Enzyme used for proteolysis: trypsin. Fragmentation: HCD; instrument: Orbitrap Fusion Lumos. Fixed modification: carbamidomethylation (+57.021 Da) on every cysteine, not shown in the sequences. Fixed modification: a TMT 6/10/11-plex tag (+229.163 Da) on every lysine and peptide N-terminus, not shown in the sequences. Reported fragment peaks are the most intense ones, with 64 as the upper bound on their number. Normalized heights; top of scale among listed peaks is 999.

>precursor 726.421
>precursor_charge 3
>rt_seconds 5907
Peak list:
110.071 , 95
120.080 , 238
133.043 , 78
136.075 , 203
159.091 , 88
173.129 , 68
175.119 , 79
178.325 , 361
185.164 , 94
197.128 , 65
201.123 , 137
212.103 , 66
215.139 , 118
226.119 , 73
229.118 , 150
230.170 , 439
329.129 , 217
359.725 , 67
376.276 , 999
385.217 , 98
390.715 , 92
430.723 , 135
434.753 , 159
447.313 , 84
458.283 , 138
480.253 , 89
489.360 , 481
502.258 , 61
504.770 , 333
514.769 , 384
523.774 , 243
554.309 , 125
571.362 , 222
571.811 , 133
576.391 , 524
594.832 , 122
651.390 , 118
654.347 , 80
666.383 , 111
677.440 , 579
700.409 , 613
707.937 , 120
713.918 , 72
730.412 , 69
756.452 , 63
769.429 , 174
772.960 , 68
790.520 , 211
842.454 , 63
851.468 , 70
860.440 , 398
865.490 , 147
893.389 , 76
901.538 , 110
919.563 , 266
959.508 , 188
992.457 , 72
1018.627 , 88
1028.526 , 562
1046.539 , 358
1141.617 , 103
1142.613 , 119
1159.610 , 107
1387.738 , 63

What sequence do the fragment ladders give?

Since the precursor at m/z 726.421 has charge 3+, its neutral mass is 2176.241 Da.

Take water plus a proton (19.018) as the start and read the y series from the C-terminus:
y1 376.276: +357.258 = K(+229.16)
y2 489.360: +113.084 = L/I
y3 576.391: +87.031 = S
y4 677.440: +101.049 = T
y5 790.520: +113.080 = L/I
y6 919.563: +129.043 = E
y7 1018.627: +99.064 = V
Delta mass, final y ion to intact peptide (MH+): 1158.62 = a stretch of undetermined residues

b ladder as read from the N-terminus, with a proton (1.007) as the base:
b2 458.283: +457.276 = perhaps D + L/I, or E + V, or M + P, after taking off the terminal +229.16 (order unknown)
b3 571.362: +113.079 = L/I
b4 700.409: +129.047 = E
b5 860.440: +160.031 = C(+57.02)
b6 959.508: +99.068 = V
b7 1046.539: +87.031 = S
b8 1159.610: +113.071 = L/I
b10 1387.738: +228.128 = perhaps D + L/I, or E + V (order unknown)

Partial sequence: [457.276]LECVSLVELTSLK. Read L as L or I.

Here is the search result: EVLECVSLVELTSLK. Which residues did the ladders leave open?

[TMT6plex]-EV weighs 457.274, for the gap of 457.276.
Its calculated mass is 2176.243 Da, and the precursor gives 2176.241.

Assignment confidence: firm
Fragment matches:
- 376.276: y1
- 700.409: b4
- 677.440: y4
- 1028.526: b7-H2O
- 576.391: y3
- 489.360: y2
- 230.170: cleaved tag
- 860.440: b5
- 1046.539: b7
- 919.563: y6
- 571.362: b3
- 790.520: y5
- 959.508: b6
- 229.118: VE internal
- 458.283: b2
- 201.123: SL internal
- 1142.613: b8-H2O M+1
- 215.139: LT internal
- 1159.610: b8
- 1141.617: b8-H2O
- 1018.627: y7
- 133.043: immonium C(cam)
- 730.412: y11-H2O(2+)
- 173.129: SL-CO internal
- 197.128: LT-H2O internal
- 1387.738: b10